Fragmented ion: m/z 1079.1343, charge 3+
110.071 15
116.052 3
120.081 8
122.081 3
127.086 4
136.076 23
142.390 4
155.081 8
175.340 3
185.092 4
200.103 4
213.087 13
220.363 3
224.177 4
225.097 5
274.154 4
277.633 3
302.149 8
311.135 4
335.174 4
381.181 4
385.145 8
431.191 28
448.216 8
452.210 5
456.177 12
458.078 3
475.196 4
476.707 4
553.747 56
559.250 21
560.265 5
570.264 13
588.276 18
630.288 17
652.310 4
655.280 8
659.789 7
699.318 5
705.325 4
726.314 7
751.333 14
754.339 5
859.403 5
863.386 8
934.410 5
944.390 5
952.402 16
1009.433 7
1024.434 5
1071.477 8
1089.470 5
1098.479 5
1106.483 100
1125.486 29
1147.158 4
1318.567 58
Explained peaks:
mz,ion
110.071,immonium H
120.081,immonium F
127.086,internal PG-28
136.076,immonium Y
155.081,internal PG
185.092,internal PD-28
200.103,internal QA
213.087,internal PD
225.097,internal SH
302.149,internal PGF
385.145,y4
431.191,internal PGFE
452.210,internal PGPEA
456.177,y5
475.196,b4
476.707,y10^2+
553.747,y12^2+
559.250,internal PGFEQ
570.264,b5-18
588.276,b5
630.288,internal PGFEQA
655.280,y7
659.789,y14^2+
726.314,y8
751.333,b6
934.410,y10-18
952.402,y10
1009.433,y11
1024.434,b9
1089.470,y12-17
1106.483,y12
1125.486,b10
1318.567,y14
First choice: YSHSLYSEGTPGFEQAYPDPGPEAAQAHGGD
Confidence: probable, 90%
Modified residues: none | Calculated monoisotopic mass: 3234.3803 Da | Error: +0.2 ppm | Cleavages seen: 13 of 30 | From protein: Lysyl oxidase homolog 1 (LOXL1, Q08397)

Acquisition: The sample was taken from Homo sapiens. Experimental condition: material: breast tumour tissue (FFPE) spiked with super-SILAC mix. Fragmentation was done with HCD.